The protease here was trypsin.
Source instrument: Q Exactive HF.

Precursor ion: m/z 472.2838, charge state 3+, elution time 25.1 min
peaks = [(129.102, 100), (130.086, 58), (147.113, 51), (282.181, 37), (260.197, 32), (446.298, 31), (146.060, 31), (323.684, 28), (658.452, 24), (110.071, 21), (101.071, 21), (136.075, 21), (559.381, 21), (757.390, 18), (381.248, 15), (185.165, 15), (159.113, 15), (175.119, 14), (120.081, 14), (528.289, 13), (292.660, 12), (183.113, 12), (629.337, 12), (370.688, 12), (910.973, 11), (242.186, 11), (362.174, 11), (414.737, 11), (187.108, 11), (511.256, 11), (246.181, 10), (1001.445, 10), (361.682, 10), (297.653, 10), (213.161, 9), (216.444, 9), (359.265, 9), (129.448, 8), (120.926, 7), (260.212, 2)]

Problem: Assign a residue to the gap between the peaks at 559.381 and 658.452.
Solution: The observed gap, 99.071, agrees with the residue mass of valine (V), 99.068.

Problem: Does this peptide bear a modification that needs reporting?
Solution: No.

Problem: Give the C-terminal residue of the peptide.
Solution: Lysine (K)

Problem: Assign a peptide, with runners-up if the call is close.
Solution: KRENTQVISVLK 99%

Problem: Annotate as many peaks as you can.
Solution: 129.10 = y1-H2O; 130.09 = y1-NH3; 147.11 = y1; 260.20 = y2; 446.30 = y4; 658.45 = y6; 101.07 = immonium Q; 559.38 = y5; 757.39 = b6; 528.29 = b4; 629.34 = b5; 370.69 = b6-NH3++; 242.19 = y2-H2O; 359.27 = y3

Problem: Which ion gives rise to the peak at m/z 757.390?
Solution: It is b6 at m/z 757.390: the first 6 residues (KRENTQ), charge 1+.